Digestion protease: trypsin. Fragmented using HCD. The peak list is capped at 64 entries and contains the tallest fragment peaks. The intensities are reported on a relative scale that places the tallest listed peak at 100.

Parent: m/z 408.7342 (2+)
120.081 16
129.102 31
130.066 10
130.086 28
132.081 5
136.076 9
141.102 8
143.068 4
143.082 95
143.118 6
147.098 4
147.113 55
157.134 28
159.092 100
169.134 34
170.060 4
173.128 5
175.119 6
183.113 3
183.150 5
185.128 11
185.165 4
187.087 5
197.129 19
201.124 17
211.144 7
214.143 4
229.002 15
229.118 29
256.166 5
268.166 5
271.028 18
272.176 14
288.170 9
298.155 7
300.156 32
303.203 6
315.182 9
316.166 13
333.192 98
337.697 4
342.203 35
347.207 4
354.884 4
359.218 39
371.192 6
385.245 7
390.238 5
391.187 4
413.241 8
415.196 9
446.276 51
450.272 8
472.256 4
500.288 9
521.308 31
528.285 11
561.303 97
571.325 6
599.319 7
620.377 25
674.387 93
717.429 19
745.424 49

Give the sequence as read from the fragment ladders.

The precursor sits at m/z 408.7342 with charge 2+, so the neutral mass is 815.454 Da.

Reading the y ions from the C-terminus, with water plus a proton (19.018) as the start:
y1 147.113: +128.095 = K
y2 333.192: +186.079 = W
y3 446.276: +113.084 = L/I
y4 561.303: +115.027 = D
y5 674.387: +113.084 = L/I
y6 745.424: +71.037 = A
Subtract the last y ion from the whole peptide (MH+): 71.04 = A

b ions in order from the N-terminus, measured from a proton (1.007):
b2 143.082: +142.075 = tentatively A + A
b3 256.166: +113.084 = L/I
b4 371.192: +115.026 = D
What is left from the last b ion to MH+ less water: 427.26 = unidentified residues

Matched peptide: AALDLWK. Calculated mass: 815.454 Da. The ladders do not distinguish L from I.

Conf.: firm
Peak assignments: 129.102 is y1-H2O | 130.086 is y1-NH3 | 143.082 is b2 | 147.113 is y1 | 157.134 is internal AL-CO | 159.092 is immonium W | 185.128 is internal AL | 201.124 is internal LD-CO | 229.118 is internal LD | 256.166 is b3 | 300.156 is internal ALD | 315.182 is y2-H2O | 316.166 is y2-NH3 | 333.192 is y2 | 337.697 is y5^2 | 342.203 is internal LDL | 371.192 is b4 | 413.241 is internal ALDL | 415.196 is internal DLW | 446.276 is y3 | 528.285 is internal LDLW | 561.303 is y4 | 674.387 is y5 | 745.424 is y6